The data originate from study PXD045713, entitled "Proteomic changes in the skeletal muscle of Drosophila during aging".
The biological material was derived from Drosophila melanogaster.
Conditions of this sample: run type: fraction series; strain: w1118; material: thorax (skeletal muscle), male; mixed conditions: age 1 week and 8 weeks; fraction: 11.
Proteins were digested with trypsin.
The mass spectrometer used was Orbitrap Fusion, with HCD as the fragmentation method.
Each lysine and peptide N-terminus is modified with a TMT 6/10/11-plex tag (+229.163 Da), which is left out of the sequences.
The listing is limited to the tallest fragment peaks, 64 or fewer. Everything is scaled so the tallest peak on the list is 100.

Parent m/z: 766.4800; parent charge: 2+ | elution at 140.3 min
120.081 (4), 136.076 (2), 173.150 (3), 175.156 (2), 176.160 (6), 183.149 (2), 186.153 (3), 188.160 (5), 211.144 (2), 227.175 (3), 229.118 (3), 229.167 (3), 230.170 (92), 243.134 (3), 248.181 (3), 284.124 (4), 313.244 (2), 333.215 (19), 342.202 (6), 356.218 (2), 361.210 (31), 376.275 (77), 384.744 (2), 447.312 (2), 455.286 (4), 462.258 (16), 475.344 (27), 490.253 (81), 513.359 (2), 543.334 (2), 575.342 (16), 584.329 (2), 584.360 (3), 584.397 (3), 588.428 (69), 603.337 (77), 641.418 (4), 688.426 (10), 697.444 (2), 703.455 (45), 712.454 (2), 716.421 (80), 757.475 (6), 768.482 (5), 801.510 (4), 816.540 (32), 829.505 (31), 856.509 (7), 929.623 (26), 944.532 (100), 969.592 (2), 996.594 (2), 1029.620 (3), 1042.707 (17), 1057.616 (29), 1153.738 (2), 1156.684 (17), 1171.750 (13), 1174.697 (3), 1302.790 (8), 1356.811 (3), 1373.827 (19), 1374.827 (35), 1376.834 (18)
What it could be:
1. MELLIDLVK | almost certain
Modified residues: only the fixed ones; Calculated monoisotopic mass: 1530.9461 Da; Explained intensity: 85%; Backbone bonds with an ion: 8 of 8; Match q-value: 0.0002; From protein: Enhancer of mRNA-decapping protein 4 homolog (Ge-1, Q9VKK1); Position in protein: 898-906; Organism: Drosophila melanogaster; Residues the ladder does not order: none
What each peak is:
mz,ion
944.53,b6
230.17,whole tag
490.25,b2
716.42,b4
376.28,y1
603.34,b3
588.43,y3
703.46,y4
816.54,y5
361.21,b1
829.51,b5
1057.62,b7
475.34,y2
929.62,y6
333.22,a1
1156.68,b8
1042.71,y7
575.34,a3
462.26,a2
1171.75,y8
688.43,a4
757.48,precursor-H2O++
342.20,internal LID
801.51,a5
455.29,internal LLID
1029.62,a7
243.13,internal EL
229.12,internal ID
227.18,internal LL
356.22,internal ELL
1153.74,y8-H2O